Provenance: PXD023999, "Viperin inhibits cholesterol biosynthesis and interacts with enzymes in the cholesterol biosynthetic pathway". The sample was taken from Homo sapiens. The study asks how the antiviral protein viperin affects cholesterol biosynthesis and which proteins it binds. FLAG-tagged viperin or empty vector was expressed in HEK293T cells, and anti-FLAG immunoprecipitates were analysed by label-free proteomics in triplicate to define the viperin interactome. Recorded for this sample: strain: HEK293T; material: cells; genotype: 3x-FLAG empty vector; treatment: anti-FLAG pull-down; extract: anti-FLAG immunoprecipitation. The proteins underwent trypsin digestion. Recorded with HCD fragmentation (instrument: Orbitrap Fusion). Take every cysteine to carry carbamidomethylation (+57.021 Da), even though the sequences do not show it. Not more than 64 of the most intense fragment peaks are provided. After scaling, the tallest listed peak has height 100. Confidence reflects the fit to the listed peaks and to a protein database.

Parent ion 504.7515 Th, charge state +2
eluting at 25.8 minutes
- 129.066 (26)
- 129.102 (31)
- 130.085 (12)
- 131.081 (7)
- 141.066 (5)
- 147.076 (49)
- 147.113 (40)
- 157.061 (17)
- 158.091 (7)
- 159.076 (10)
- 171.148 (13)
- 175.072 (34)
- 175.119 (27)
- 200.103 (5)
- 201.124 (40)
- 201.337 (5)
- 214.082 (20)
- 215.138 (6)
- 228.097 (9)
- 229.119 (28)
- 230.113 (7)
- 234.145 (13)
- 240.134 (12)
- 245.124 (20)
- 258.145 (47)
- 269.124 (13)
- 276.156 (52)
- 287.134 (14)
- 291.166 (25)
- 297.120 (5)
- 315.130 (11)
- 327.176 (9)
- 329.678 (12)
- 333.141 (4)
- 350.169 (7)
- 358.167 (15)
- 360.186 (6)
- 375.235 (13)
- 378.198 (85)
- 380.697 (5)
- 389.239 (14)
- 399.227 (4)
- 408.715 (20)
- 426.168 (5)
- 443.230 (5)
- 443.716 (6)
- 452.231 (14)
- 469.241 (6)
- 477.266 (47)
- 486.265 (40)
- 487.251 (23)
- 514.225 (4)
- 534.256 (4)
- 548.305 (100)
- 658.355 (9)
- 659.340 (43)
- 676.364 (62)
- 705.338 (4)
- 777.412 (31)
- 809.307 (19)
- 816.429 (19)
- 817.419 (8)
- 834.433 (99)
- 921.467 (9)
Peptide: SSGTQAVSGSK [99%]
Mods: none
Calculated mass: 1007.4884 Da
Precursor error: +0.1 ppm
Matched intensity: 69%
Bonds covered: 10 of 10
Source protein: Methylosome protein WDR77 (WDR77, Q9BQA1)
Species: Homo sapiens
Neutral mass: 1007.488 Da
Cleavage: one end was not made by the enzyme
Order not fixed by the main ion series: none
Identified fragments: 147.113 y1; 234.145 y2; 291.166 y3; 378.198 y4; 477.266 y5; 548.305 y6; 676.364 y7; 777.412 y8; 834.433 y9; 921.467 y10; 175.072 b2; 333.141 b4; 129.102 y1-H2O; 130.085 y1-NH3; 360.186 y4-H2O; 658.355 y7-H2O; 659.340 y7-NH3; 329.678 y7-H2O++; 380.697 y8-NH3++; 816.429 y9-H2O; 408.715 y9-H2O++; 452.231 y10-H2O++; 157.061 b2-H2O; 214.082 b3-H2O; 315.130 b4-H2O; 514.225 b6-H2O; 147.076 a2; 131.081 GT-CO internal; 141.066 GT-H2O internal; 159.076 GT internal; 200.103 QA internal; 230.113 TQ internal; 240.134 AVS-H2O internal; 258.145 AVS internal; 269.124 GTQ-H2O internal; 287.134 GTQ internal